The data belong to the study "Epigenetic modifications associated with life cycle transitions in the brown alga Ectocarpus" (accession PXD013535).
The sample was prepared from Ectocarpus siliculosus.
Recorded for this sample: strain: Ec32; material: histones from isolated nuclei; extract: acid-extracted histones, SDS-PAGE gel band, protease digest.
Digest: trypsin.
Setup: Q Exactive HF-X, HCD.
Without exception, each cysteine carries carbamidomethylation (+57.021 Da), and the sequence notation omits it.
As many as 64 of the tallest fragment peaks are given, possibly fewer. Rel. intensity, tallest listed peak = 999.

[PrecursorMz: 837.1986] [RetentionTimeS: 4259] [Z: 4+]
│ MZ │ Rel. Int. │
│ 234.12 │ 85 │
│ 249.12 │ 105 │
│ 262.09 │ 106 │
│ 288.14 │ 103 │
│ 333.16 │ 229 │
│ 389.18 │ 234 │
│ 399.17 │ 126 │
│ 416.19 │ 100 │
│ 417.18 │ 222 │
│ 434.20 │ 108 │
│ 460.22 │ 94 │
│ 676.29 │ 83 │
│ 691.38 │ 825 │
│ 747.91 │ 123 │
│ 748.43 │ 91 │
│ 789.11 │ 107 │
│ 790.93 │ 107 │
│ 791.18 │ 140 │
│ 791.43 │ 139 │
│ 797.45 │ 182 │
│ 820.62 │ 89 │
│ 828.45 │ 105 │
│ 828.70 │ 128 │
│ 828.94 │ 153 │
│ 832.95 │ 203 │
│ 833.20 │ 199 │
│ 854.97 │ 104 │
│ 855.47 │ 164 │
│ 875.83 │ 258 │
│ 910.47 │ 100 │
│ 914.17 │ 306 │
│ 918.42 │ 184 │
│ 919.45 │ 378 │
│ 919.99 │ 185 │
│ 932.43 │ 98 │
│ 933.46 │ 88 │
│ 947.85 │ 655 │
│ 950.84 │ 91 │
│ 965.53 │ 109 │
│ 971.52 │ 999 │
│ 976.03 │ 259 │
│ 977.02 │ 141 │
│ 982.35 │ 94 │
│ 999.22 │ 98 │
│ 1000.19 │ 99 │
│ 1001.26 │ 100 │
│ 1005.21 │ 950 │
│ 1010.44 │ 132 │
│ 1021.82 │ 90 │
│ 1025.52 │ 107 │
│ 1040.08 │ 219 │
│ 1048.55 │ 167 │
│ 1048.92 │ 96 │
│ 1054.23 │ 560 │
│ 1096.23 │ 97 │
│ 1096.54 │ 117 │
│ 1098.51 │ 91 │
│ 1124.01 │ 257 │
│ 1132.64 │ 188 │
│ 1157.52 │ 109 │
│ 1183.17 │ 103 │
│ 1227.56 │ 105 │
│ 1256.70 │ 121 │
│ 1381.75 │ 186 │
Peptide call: ANFTATDIFTGKKLEDVIPSTHTTSVPVVSR[+14.0157] [0.99]
Mods: methylation on R31
Molecular formula: C149H241N39O48
Precursor mass error: +1.1 ppm
Explained intensity: 64%
Bond coverage: 15 of 30
Organism: Ectocarpus siliculosus
Stretches of unproven order: A1-N2, G11-K12, L14-E15, P19-R31
Identified fragments: y13+ at 1381.75, y13++ at 691.38, y14++ at 747.91, y15++ at 797.45, y16++ at 854.97, y18++ at 976.03, y19++ at 1040.08, y21++ at 1132.64, y22++ at 1183.17, y22+++ at 789.11, y23++ at 1256.70, y24+++ at 875.83, y25+++ at 914.17, y26+++ at 947.85, y27+++ at 971.52, y28+++ at 1005.21, y29+++ at 1054.23, y29++++ at 790.93, b3+ at 333.16, b4+ at 434.20, y17-H2O++ at 910.47, b4-H2O+ at 416.19, b4-NH3+ at 417.18, precursor-NH3++++ at 832.95, int(FT) at 249.12, y29++++ isotope at 791.18, y29++++ 2nd isotope at 791.43, precursor-NH3++++ isotope at 833.20, y16++ isotope at 855.47